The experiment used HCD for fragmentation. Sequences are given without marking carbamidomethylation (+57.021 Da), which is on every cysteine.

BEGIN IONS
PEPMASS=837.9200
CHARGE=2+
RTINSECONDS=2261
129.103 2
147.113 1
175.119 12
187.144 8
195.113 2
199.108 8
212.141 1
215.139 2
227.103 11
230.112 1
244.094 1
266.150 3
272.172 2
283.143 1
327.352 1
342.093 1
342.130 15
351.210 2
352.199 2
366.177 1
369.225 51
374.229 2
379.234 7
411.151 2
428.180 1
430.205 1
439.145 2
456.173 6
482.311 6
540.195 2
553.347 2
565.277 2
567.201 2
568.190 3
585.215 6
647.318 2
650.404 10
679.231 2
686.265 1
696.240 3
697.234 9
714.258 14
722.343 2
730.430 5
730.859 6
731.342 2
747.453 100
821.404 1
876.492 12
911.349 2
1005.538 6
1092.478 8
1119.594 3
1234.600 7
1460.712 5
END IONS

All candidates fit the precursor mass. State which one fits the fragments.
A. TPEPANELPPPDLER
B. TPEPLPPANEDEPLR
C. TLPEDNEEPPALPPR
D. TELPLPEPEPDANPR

C, which is TLPEDNEEPPALPPR. The number of matched b and y ions is 2 for A, 2 for B, 15 for C and 3 for D.

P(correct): 0.99
Peak annotations: 175.119 [y1] | 187.144 [a2] | 195.113 [internal-PP] | 199.108 [internal-PE-CO] | 215.139 [b2] | 227.103 [internal-PE] | 244.094 [internal-NE] | 266.150 [internal-PPA] | 272.172 [y2] | 342.130 [internal-PED] | 352.199 [y3-NH3] | 369.225 [y3] | 374.229 [y7 2+] | 379.234 [internal-PPAL] | 456.173 [internal-PEDN] | 482.311 [y4] | 553.347 [y5] | 585.215 [internal-PEDNE] | 650.404 [y6] | 714.258 [internal-PEDNEE] | 722.343 [y13-NH3 2+] | 730.430 [y7-NH3] | 730.859 [y13 2+] | 747.453 [y7] | 876.492 [y8] | 1005.538 [y9] | 1119.594 [y10] | 1234.600 [y11] | 1460.712 [y13]